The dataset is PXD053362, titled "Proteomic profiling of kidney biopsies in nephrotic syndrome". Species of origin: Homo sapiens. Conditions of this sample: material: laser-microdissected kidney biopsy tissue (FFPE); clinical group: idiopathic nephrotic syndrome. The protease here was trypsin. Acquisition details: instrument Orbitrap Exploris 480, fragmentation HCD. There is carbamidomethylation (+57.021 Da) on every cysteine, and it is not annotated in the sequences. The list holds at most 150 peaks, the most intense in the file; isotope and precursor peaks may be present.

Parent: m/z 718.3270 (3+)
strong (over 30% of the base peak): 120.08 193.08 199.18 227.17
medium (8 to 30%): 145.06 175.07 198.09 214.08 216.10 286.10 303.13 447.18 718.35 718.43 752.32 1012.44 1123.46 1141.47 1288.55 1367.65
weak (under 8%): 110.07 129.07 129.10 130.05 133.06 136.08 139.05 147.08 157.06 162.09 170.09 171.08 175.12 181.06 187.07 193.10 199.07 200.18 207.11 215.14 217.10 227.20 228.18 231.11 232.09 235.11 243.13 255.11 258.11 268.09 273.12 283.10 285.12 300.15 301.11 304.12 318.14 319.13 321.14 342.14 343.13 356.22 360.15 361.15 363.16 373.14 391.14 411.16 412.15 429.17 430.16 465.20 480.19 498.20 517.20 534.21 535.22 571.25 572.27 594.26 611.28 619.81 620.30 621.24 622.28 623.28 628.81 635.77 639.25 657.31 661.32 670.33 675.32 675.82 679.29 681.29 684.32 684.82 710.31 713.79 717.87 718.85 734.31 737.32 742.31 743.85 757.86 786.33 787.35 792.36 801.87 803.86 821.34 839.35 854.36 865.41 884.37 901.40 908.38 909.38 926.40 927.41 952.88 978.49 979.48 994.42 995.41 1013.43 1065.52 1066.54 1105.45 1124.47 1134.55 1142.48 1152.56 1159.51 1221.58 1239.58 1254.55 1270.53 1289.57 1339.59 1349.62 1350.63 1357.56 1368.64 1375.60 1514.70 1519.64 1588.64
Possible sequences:
- LLEGEDAHLSSSQFSSGSQSS (confidence 0.99)
Mods: none
Molecular formula: C88H137N25O38
Calculated mass: 2151.9556 Da
Intensity explained: 58%
Protein: Keratin, type I cytoskeletal 14 (KRT14, P02533)
Protein positions: 418-438
Taxon: Homo sapiens
Precursor neutral mass: 2151.959 Da
Order not fixed by the main ion series: G4-D6, A7-H8, G17-S18
Peak assignments: y(2) (193.08), y(3) (321.14), y(5) (465.20), y(7) (639.25), y(8) (786.33), y(13) (1288.55), b(2) (227.17), b(3) (356.22), b(6) (657.31), b(8) (865.41), b(9) (978.49), b(10) (1065.52), b(11) (1152.56), b(12) (1239.58), b(13) (1367.65), b(13) 2+ (684.32), b(14) (1514.70), b(14) 2+ (757.86), y(2)-H2O (175.07), y(3)-H2O (303.13), y(3)-NH3 (304.12), y(4)-NH3 (391.14), y(5)-H2O (447.18), y(6)-H2O (534.21), y(7)-H2O (621.24), y(13)-H2O (1270.53), b(11)-H2O (1134.55), b(12)-H2O (1221.58), b(12)-H2O 2+ (611.28), b(13)-H2O (1349.62), b(13)-H2O 2+ (675.32), b(15)-H2O 2+ (792.36), a(2) (199.18), internal SG (145.06), internal EG (187.07), internal SQ-H2O (198.09), internal FS-CO (207.11), internal SSG-H2O (214.08), internal LE-CO (215.14), internal SQ (216.10), internal FS-H2O (217.10), internal SSG (232.09), internal FS (235.11), internal LE (243.13), internal GSQ-H2O (255.11), internal GSQ (273.12), internal LEG (300.15), internal SGSQ (360.15), internal SQF (363.16), internal GEDA (373.14), immonium H (110.07), immonium F (120.08), a(2) M+1 (200.18), b(2) M+1 (228.18), y(6)-H2O M+1 (535.22), b(13)-H2O 2+ M+1 (675.82), b(13) 2+ M+1 (684.82), b(13)-H2O M+1 (1350.63), b(13) M+1 (1368.64)